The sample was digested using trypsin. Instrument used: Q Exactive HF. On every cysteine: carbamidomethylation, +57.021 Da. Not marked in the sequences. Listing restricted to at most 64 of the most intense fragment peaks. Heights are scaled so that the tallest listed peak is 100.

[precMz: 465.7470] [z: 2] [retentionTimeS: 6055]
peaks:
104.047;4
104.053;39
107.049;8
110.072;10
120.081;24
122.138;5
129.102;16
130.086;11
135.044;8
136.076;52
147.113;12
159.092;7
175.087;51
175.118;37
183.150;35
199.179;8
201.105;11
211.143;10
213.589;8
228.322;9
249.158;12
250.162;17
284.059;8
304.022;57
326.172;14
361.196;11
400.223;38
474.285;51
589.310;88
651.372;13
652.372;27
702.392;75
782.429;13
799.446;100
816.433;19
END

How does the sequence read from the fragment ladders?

Neutral mass 929.479 Da (precursor m/z 465.7470, 2+).

y ladder, starting at 19.018 for water plus a proton, read from the C-terminus:
y1 175.118: +156.100 = R
y2 361.196: +186.078 = W
y3 474.285: +113.089 = L/I
y4 589.310: +115.025 = D
y5 702.392: +113.082 = L/I
y6 799.446: +97.054 = P
Whole peptide (MH+) minus the last y ion: 131.04 = M

The matched peptide is MPLDLWR, calculated mass 929.479 Da. The masses do not tell L from I, so that choice is not read from the ladders.

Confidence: very high
Assignments: y6+ 799.446, y4+ 589.310, y5+ 702.392, y3+ 474.285, imm(M) 104.053, y6++ 400.223, y1+ 175.118, int PL-CO 183.150, int PLD 326.172, y6-NH3+ 782.429, a2+ 201.105, y2+ 361.196, int PL 211.143, imm(W) 159.092